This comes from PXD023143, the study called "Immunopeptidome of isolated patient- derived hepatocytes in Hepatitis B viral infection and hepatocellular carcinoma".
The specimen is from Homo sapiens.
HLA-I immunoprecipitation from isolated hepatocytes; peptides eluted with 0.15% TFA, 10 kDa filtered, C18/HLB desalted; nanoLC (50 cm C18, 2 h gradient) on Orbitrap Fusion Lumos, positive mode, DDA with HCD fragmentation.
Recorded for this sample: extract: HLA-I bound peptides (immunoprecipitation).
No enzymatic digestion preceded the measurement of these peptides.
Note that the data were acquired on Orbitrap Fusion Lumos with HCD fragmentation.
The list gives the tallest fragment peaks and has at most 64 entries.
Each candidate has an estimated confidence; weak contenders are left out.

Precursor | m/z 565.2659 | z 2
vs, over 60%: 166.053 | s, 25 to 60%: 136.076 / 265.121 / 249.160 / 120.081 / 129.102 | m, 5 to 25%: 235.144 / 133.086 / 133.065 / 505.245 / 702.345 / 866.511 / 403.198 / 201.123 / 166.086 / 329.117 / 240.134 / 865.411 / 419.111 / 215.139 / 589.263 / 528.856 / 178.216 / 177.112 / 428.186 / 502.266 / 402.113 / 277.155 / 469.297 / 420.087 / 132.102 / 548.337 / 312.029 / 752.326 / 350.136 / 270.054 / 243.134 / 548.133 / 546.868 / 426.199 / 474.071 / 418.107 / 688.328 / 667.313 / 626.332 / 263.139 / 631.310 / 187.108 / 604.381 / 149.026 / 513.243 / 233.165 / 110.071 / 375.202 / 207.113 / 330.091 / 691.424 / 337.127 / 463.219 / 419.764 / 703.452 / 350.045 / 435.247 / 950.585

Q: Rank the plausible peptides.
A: IYADPAAYVM(+15.99) (99%)

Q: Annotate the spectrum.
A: y1 at 166.053; y2 at 265.121; y3 at 428.186; y6 at 667.313; b2 at 277.155; b4 at 463.219; b6 at 631.310; b7 at 702.345; b8 at 865.411; y2-CH4SO at 201.123; a2 at 249.160; internal PAA at 240.134; internal YAD at 350.136; internal PAAY at 403.198; internal PAAYV at 502.266; immonium Y at 136.076